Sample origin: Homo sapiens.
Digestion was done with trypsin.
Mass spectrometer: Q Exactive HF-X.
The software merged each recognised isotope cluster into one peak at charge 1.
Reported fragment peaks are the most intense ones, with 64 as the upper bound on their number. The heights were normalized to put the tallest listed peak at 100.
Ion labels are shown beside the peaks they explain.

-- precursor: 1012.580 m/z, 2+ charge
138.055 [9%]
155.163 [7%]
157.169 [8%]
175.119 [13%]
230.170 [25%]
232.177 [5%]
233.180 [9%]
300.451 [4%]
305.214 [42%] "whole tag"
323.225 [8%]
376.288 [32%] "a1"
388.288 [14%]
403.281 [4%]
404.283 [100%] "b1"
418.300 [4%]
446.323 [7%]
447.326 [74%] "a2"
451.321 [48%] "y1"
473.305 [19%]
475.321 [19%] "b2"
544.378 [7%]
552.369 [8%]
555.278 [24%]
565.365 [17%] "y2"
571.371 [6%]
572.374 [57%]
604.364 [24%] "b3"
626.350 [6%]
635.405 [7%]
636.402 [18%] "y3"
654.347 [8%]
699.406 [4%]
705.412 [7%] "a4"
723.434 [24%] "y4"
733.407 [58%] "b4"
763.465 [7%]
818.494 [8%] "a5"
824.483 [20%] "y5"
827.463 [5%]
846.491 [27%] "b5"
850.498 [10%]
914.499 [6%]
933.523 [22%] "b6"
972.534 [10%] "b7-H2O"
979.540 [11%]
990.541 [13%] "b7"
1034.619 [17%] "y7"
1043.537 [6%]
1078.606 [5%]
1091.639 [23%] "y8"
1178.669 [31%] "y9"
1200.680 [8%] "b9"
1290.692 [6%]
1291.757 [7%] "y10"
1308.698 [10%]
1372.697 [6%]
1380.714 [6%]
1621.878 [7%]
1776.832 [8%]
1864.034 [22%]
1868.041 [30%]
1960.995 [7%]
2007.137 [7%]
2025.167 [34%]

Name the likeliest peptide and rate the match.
{"(tmtpro)-VAEEISGPLTSANK(tmtpro)": "confident, 99%"}

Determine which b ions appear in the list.
b1, b2, b3, b4, b5, b6, b7 and b9.

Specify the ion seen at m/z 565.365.
Peak m/z 565.365 -> y2: the last 2 residues (NK), charge 1+.

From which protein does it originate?
Flotillin-1 (FLOT1, O75955), residues 364 to 377.

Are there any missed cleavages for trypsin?
The peptide contains none.